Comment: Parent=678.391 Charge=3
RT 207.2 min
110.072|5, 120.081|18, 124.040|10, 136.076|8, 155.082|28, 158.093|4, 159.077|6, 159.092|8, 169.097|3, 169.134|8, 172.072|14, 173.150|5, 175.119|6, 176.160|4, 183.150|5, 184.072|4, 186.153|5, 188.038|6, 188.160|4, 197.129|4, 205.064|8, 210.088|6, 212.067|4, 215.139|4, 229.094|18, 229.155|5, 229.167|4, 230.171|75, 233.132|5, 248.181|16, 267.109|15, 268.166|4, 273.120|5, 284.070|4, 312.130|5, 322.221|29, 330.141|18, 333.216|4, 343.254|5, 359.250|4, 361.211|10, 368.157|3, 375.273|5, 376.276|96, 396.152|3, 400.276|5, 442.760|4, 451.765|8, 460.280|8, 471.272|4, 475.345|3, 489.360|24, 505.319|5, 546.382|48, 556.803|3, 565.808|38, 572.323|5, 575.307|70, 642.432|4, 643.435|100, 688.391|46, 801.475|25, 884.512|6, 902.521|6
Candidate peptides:
1. [+229.1629]-MVDLITGNGM[+15.9949]IPGIK[+229.1629] (99%)
Explained intensity: 72% | Bonds covered: 10 of 14 | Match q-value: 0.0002 | From protein: fructose-bisphosphate aldolase (EHUX00137_LOCUS43421, A0A6T0BKL7) | Organism: Emiliania huxleyi | Precursor neutral mass: 2032.151 Da
Marked peaks:
- 643.44: y4
- 376.28: y1
- 230.17: whole tag
- 575.31: b3
- 546.38: y3
- 688.39: b4
- 322.22: y4(2+)
- 155.08: int. PG
- 801.48: b5
- 489.36: y2
- 330.14: int. TGNG
- 229.09: int. GNG
- 172.07: int. GN
- 361.21: b1
- 460.28: b2
- 205.06: int. GM[+15.9949]
- 902.52: b6
- 884.51: b6-18
- 159.08: int. TG
- 273.12: int. TGN
- 268.17: int. IPG
- 197.13: int. IT-18
- 215.14: int. IT
- 333.22: a1
- 359.25: y1-17

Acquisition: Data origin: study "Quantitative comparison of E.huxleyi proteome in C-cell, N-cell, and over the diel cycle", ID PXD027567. Species of origin: Emiliania huxleyi. Proteolytic enzyme: trypsin. Acquisition details: instrument Q Exactive HF, fragmentation HCD.